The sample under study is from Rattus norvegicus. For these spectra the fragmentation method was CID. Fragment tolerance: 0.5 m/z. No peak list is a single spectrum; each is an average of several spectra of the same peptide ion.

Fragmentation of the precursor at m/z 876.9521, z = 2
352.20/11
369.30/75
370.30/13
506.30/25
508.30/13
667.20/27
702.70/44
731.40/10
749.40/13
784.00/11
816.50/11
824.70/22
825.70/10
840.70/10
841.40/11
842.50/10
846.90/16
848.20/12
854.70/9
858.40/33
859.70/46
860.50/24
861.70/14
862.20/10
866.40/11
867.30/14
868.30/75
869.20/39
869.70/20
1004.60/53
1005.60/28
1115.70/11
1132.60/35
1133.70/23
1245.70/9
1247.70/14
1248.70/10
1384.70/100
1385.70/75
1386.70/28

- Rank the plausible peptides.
  1. WYASLQKPSWHPPR (confidence 0.99)

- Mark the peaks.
  369.30 [y3], 506.30 [y4], 1004.60 [y8], 1132.60 [y9], 1245.70 [y10], 667.20 [y11++], 702.70 [y12++], 784.00 [y13++], 508.30 [b4], 749.40 [b6], 1247.70 [b10], 1384.70 [b11], 352.20 [y3-NH3], 1115.70 [y9-NH3], 731.40 [b6-H2O], 868.30 [precursor-H2O++], 370.30 [y3 13C], 1005.60 [y8 13C], 1133.70 [y9 13C], 1248.70 [b10 13C], 1385.70 [b11 13C]

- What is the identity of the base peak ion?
  The peak at m/z 1384.70 is assigned to b11, which represents the first 11 residues (WYASLQKPSWH), charge 1+.

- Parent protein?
  Translocator protein (Tspo, P16257), residues 33 to 46.